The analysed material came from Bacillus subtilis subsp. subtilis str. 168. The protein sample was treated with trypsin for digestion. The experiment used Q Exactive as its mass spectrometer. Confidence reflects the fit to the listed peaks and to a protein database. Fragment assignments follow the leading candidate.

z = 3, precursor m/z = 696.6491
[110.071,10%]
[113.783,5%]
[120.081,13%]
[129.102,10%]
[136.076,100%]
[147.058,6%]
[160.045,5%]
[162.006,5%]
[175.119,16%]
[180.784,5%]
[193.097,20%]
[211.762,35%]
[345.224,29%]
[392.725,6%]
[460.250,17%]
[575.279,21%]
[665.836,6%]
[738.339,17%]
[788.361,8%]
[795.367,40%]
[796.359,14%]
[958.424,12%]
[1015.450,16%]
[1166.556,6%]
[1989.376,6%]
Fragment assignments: 175.119 -> y1; 345.224 -> y3; 460.250 -> y4; 575.279 -> y5; 738.339 -> y6; 795.367 -> y7; 958.424 -> y8; 1015.450 -> y9; 788.361 -> b7; 110.071 -> Imm-H; 120.081 -> Imm-F; 136.076 -> Imm-Y
Matches:
1) VSDTHFTPSTGYGYDDIGR [almost certain, 99%]
Elemental formula: C91H130N24O33
Monoisotopic mass: 2086.9232 Da
Bond coverage: 9 of 18
Organism: Bacillus subtilis
Neutral mass: 2086.925 Da
Residues whose order the peaks leave open: V1-T7, P8-T10, I17-G18